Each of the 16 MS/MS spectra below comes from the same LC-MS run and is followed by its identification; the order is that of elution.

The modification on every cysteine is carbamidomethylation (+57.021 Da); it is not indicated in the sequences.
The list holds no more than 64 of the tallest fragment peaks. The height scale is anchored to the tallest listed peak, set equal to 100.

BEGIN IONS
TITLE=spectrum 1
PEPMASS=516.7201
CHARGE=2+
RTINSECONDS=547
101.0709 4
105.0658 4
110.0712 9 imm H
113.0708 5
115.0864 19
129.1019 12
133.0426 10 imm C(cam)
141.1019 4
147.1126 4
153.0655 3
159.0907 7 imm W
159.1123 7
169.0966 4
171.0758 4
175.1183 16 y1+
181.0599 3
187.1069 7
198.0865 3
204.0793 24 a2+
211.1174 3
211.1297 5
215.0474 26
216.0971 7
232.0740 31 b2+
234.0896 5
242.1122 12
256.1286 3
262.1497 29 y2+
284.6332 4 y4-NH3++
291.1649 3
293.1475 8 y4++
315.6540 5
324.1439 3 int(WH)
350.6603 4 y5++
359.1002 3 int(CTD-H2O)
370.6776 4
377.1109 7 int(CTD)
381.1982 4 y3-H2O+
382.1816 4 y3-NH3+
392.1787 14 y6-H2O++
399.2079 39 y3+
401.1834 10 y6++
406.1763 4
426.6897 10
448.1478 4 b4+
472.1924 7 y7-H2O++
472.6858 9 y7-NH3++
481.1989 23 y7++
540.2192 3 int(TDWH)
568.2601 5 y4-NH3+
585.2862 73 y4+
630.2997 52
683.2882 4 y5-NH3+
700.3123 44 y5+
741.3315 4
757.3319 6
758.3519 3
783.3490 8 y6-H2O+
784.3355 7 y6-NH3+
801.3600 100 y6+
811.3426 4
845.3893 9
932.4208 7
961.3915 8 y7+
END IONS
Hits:
  ACTDWHSR [99%]
Chemical formula: C42H61N15O14S
Explained intensity: 67%

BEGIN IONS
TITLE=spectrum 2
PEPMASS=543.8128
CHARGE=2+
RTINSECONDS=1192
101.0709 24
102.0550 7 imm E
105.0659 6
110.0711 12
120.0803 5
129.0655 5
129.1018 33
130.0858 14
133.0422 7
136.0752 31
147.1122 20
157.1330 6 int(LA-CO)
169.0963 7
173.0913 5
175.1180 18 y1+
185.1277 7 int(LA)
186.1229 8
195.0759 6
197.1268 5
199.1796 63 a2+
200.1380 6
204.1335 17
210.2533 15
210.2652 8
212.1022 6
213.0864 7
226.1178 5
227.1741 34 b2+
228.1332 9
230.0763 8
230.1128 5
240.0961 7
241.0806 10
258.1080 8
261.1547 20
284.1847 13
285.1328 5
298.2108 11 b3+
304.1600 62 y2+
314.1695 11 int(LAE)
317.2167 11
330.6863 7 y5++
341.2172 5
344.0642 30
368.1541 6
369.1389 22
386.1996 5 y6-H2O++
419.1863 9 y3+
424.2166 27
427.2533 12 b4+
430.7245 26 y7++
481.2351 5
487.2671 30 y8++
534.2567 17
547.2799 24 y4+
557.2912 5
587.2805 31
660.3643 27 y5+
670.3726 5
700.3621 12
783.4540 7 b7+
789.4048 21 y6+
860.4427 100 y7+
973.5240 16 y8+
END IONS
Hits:
  ILAEIKDER [99%]
Chemical formula: C47H83N13O16
Explained intensity: 49%

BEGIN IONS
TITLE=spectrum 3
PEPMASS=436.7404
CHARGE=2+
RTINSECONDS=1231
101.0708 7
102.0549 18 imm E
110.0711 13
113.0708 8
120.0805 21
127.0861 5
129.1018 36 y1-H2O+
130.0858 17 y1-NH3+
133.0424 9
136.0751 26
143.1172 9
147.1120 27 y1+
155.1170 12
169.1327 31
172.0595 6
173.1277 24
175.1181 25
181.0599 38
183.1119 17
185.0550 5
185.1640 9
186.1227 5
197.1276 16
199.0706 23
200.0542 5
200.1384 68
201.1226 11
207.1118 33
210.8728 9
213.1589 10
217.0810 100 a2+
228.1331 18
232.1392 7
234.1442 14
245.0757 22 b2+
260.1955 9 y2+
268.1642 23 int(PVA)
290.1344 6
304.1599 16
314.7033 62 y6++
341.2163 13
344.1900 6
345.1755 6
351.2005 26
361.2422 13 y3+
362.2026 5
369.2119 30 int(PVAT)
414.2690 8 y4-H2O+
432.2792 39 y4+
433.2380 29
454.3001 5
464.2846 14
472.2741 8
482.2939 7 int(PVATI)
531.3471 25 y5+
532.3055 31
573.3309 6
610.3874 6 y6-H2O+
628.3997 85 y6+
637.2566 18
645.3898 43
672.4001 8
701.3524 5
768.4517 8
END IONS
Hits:
  DEPVATIK [99%]
Chemical formula: C38H65N9O14
Explained intensity: 42%

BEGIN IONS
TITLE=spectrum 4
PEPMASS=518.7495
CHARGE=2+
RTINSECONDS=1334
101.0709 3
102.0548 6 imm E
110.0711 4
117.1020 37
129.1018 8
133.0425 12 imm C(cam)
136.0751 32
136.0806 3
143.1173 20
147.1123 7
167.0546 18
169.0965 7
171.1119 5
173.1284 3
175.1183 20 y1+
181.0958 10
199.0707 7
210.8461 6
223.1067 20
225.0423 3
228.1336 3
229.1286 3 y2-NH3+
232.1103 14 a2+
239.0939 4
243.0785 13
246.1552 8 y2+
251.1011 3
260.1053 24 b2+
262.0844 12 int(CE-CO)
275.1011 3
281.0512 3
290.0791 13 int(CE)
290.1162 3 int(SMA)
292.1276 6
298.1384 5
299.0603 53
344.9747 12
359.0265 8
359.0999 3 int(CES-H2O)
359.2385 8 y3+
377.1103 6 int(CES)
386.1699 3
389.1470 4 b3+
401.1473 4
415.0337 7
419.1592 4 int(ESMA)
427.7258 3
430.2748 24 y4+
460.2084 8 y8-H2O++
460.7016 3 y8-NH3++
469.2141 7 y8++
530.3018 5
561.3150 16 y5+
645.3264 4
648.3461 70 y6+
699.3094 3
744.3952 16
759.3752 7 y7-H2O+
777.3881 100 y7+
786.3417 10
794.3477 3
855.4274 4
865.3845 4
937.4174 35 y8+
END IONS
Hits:
  VCESMAIAR [99%]
Chemical formula: C41H73N13O14S2
Explained intensity: 52%

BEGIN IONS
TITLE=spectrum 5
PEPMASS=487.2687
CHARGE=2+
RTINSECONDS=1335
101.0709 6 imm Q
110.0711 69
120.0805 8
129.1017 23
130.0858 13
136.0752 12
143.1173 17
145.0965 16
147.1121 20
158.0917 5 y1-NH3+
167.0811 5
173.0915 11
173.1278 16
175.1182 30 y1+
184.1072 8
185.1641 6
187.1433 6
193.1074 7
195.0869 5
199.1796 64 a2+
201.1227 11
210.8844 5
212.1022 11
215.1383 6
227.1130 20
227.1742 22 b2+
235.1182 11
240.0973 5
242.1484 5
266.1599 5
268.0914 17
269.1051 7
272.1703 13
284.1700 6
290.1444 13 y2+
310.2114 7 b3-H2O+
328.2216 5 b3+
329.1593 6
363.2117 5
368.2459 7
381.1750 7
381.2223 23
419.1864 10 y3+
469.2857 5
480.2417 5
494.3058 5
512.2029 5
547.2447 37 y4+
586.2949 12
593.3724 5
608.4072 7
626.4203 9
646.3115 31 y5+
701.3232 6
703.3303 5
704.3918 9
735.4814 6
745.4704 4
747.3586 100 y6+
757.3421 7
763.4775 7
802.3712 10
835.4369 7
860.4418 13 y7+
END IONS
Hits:
  LLTVQEDR [99%]
Chemical formula: C41H72N12O15
Explained intensity: 40%

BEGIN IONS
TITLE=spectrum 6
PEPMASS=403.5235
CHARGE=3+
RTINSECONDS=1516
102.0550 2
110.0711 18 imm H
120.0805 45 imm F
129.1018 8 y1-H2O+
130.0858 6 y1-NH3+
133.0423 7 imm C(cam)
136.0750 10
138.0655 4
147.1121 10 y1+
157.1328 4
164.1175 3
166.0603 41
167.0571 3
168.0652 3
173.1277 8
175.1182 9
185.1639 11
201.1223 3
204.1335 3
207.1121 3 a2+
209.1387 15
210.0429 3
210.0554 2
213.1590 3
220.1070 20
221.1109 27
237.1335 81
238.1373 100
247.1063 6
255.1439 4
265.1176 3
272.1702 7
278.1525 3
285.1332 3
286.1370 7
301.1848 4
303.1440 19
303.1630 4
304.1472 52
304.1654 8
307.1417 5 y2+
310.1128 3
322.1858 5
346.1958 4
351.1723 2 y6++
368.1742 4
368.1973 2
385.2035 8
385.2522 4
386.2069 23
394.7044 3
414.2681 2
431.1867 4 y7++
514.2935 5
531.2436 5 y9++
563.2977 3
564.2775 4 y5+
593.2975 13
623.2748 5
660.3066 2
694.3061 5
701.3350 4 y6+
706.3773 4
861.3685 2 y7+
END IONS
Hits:
  FSLCHGSLCK [99%]
Chemical formula: C51H81N15O15S2
Explained intensity: 18%

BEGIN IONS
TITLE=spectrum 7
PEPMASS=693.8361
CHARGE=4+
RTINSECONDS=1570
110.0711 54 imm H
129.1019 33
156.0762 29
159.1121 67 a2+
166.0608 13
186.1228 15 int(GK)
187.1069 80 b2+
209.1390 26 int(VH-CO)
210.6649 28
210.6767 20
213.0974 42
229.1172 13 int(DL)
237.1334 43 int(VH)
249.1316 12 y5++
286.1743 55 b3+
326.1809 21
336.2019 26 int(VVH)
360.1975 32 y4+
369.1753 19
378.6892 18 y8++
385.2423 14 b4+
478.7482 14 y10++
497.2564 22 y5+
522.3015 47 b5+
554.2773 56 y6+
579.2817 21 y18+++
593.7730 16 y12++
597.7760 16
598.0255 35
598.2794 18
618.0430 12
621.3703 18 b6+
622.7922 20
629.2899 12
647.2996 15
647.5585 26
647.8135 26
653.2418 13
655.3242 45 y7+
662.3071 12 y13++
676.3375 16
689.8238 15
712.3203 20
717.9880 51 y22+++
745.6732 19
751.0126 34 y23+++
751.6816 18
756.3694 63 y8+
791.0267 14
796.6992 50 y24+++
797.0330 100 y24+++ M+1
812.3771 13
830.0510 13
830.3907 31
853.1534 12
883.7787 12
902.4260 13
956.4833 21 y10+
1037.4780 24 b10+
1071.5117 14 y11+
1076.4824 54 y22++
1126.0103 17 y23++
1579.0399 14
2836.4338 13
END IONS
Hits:
  SVVVHVGEDDLGKGGHDDSLTTGHAGGR [99%]
Chemical formula: C114H182N38O43
Explained intensity: 65%

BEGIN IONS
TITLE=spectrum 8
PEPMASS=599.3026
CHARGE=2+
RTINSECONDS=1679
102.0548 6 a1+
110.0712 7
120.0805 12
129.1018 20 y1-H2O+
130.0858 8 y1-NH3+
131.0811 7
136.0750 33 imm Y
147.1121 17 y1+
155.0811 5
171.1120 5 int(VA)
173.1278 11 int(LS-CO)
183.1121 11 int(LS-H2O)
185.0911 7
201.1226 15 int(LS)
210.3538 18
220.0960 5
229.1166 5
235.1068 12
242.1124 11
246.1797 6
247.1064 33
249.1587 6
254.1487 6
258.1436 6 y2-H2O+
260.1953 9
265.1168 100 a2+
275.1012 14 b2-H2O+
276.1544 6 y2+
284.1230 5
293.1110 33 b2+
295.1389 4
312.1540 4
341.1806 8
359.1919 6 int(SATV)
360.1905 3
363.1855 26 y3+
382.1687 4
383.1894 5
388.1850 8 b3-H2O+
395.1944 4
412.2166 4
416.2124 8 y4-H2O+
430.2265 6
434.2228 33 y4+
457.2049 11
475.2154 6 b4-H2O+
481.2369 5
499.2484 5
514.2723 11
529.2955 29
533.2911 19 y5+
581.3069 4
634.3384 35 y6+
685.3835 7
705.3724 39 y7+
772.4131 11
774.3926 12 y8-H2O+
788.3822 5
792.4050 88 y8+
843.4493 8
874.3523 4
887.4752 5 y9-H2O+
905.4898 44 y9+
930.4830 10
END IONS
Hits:
  EYLSATVASEK [99%]
Chemical formula: C52H84N12O20
Explained intensity: 67%

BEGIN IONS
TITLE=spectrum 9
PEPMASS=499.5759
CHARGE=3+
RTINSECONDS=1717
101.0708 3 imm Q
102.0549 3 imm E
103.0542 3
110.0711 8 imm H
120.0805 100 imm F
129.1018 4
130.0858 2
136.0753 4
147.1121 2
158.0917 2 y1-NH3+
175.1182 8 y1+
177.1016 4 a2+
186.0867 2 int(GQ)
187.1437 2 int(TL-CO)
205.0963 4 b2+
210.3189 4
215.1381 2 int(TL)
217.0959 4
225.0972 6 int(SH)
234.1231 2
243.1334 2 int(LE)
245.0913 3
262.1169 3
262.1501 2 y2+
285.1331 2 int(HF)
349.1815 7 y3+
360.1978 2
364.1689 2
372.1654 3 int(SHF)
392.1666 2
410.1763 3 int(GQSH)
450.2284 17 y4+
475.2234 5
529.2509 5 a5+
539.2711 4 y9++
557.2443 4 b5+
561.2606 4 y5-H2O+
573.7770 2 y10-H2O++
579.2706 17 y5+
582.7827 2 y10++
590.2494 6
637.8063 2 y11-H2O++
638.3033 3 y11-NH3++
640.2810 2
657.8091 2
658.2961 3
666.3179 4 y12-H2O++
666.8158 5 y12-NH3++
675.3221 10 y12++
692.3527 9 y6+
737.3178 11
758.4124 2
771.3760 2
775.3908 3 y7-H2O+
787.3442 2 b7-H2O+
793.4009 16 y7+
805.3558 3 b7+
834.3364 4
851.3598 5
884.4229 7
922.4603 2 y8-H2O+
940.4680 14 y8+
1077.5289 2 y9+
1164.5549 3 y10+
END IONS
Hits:
  FGQSHFTLETSSR [99%]
Chemical formula: C65H97N19O22
Explained intensity: 78%

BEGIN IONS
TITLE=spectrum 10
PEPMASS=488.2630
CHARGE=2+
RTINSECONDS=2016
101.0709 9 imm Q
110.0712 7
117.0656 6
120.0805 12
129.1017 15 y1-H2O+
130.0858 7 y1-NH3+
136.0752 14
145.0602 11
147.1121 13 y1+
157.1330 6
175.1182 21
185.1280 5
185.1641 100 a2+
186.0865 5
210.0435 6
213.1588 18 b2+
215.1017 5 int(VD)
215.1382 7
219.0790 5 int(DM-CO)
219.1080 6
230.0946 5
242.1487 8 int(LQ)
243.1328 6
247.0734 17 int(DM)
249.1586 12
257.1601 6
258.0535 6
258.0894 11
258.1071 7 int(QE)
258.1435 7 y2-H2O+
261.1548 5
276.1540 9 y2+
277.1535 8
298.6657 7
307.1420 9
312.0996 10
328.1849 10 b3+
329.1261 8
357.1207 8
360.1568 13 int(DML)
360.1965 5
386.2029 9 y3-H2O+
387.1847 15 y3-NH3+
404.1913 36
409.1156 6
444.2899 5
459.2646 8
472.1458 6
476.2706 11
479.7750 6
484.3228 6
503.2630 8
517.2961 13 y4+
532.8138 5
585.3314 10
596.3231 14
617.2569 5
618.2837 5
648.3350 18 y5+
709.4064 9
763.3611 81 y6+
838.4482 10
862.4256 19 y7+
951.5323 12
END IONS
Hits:
  LVDMLQEK [99%]
Chemical formula: C42H74N10O14S
Explained intensity: 52%

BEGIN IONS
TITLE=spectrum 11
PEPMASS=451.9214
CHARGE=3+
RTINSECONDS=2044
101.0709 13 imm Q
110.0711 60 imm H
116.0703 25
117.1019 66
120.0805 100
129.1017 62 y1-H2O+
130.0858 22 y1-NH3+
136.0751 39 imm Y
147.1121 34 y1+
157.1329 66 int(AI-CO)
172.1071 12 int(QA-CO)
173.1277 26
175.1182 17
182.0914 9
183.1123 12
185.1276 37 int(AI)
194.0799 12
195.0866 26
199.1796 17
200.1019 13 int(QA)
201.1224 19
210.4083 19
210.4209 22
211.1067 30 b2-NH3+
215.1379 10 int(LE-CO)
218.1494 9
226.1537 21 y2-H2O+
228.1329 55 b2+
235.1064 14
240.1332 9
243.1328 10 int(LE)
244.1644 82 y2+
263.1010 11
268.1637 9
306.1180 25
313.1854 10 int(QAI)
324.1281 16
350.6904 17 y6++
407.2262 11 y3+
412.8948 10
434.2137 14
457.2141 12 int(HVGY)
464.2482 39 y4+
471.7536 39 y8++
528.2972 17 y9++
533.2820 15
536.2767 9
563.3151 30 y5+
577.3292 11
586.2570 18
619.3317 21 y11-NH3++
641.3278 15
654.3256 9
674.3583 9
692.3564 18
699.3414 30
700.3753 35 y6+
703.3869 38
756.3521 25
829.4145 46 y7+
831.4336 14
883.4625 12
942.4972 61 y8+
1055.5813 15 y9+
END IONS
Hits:
  VQAILEHVGYPK [99%]
Chemical formula: C63H100N16O17
Explained intensity: 57%

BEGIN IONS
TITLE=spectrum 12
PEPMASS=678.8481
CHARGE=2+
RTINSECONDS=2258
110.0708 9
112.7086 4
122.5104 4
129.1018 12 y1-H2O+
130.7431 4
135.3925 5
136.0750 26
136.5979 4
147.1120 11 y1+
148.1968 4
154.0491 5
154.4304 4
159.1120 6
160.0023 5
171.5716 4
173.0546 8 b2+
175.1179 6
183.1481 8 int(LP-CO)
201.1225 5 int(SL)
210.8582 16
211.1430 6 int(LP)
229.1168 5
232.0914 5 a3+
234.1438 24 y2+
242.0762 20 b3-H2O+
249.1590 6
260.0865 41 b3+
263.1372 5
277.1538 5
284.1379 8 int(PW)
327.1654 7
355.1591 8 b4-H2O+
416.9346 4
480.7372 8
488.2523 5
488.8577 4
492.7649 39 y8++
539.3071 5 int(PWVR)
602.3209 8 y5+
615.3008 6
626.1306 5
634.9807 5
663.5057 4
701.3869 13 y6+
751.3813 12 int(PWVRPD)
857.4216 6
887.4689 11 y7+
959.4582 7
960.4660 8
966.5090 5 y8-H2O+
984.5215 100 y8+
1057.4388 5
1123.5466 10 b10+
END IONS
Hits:
  DGSLPWVRPDSK [99%]
Chemical formula: C60H93N17O19
Explained intensity: 64%

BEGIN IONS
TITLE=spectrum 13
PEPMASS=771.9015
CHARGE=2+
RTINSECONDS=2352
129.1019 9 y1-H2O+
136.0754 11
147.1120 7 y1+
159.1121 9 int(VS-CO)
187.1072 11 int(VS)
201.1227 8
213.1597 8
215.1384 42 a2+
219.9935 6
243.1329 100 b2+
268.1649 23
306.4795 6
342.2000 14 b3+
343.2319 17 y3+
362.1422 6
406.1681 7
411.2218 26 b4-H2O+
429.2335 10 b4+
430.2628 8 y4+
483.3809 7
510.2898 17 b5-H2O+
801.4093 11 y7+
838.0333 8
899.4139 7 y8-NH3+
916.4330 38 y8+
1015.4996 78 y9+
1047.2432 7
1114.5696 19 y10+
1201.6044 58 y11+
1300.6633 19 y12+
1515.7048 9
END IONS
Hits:
  LEVSVVDEQNSPVK [99%]
Chemical formula: C66H111N17O25
Explained intensity: 83%

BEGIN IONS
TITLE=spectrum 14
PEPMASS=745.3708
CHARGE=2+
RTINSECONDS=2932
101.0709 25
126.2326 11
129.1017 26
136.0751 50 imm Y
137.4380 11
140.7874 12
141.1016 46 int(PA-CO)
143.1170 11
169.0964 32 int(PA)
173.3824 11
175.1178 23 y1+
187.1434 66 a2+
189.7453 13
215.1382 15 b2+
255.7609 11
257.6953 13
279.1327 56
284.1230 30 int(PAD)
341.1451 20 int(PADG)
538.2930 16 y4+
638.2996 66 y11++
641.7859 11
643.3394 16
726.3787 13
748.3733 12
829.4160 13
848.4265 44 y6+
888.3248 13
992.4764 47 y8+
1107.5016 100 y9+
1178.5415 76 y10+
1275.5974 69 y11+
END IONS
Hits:
  TIPADGSYFVYTR [99%]
Chemical formula: C69H100N16O21
Explained intensity: 72%

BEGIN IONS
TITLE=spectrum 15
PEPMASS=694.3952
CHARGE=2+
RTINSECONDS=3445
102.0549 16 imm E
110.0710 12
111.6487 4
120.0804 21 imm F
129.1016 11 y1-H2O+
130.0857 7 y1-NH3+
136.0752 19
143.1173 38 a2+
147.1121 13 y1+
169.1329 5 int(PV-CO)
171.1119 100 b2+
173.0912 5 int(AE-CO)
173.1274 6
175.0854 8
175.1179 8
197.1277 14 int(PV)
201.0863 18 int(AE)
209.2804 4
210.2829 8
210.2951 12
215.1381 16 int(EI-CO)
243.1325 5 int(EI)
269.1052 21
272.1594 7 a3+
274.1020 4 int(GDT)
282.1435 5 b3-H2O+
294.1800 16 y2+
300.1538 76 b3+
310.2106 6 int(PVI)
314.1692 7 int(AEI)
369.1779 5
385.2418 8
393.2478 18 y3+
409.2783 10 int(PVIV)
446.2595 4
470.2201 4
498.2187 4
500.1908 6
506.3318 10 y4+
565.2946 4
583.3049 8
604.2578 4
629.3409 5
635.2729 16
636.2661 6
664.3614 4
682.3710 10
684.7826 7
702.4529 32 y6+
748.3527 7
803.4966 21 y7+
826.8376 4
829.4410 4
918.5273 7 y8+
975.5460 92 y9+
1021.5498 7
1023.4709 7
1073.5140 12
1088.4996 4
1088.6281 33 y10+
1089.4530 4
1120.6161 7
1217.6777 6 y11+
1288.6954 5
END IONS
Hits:
  VAEIGDTPVIVFK [99%]
Chemical formula: C65H106N14O19
Explained intensity: 71%

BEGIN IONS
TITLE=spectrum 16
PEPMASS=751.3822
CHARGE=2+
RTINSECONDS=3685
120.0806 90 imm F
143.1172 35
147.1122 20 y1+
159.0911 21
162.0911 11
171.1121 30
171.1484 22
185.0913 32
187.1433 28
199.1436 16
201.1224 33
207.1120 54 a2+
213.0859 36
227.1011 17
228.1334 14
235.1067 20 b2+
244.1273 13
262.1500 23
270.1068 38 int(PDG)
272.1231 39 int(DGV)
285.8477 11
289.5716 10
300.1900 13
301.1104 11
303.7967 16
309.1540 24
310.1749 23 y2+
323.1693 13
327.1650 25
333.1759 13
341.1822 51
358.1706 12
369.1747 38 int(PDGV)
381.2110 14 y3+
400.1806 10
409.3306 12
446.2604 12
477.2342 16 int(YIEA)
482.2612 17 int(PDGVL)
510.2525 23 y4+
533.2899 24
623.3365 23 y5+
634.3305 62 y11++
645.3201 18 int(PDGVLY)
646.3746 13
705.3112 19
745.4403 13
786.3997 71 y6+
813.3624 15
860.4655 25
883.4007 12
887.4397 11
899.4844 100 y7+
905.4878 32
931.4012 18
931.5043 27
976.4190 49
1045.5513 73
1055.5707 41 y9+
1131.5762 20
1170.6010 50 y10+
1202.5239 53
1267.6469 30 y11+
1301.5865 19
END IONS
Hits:
  FSPDGVLYIEAYK [99%]
Chemical formula: C72H104N14O21
Explained intensity: 44%
Probably co-isolated: GLSSINADVLSLADK/2 at m/z 751.91, with 171.1121 b2+ | 333.1759 y3+ | 446.2604 y4+ | 533.2899 y5+ | 646.3746 y6+ | 745.4403 y7+ | 860.4655 y8+ | 931.5043 y9+ | 1045.5513 y10+

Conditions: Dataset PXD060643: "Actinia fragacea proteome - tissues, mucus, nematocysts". Biological source: Actinia fragacea. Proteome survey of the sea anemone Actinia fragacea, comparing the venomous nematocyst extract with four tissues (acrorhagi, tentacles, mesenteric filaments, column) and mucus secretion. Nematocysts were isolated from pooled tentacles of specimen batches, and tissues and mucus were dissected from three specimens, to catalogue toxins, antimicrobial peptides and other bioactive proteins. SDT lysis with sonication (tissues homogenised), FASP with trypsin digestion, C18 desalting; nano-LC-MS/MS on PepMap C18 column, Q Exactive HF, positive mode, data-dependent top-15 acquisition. Proteins were digested with trypsin. The data come from Q Exactive HF.